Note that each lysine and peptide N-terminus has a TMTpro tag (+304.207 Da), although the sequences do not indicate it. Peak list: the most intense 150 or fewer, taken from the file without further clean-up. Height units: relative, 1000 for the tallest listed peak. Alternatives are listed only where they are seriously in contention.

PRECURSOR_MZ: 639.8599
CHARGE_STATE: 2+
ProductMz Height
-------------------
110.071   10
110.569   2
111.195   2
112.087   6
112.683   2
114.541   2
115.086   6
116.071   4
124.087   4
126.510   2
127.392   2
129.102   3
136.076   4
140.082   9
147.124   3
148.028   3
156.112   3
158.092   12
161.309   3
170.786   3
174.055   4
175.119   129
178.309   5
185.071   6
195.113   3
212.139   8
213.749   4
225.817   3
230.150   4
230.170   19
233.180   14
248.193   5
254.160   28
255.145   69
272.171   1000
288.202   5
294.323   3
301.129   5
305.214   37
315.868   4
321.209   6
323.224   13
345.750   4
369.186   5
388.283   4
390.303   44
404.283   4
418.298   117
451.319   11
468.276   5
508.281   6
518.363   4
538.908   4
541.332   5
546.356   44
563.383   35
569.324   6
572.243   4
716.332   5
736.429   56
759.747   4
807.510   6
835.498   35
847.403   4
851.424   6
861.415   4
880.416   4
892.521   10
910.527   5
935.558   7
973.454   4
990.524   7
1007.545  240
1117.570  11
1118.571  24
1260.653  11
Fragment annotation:
175.12,y1 +R
272.17,y2 +P
861.42,y7
418.30,b1 +I
546.36,b2 +Q
736.43,b3 +W[Trp->Kynurenin]
835.50,b4 +V
892.52,b5 +G
1007.55,b6 +D
158.09,y1-NH3
254.16,y2-H2O
255.15,y2-NH3
369.19,y3-H2O
716.33,y6-NH3
990.52,b6-NH3
390.30,a1
518.36,a2
112.09,imm R-NH3
305.21,intact tag
Top hit: IQW[Trp->Kynurenin]VGDPR [strong, 90%]
Matched intensity: 84%
Bonds covered: 7 of 7
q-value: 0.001
From protein: Myelin protein P0 (Mpz, P27573)
Organism: Mus musculus

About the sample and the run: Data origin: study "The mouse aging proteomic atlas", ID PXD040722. The sample material stems from Mus musculus. Conditions of this sample: strain: C57BL/6J; genotype: wild type; mixed in run: ages 6, 15, 24 and 30 months. Enzymatic digestion was performed using trypsin. What were the spectra measured on? Orbitrap Fusion Lumos.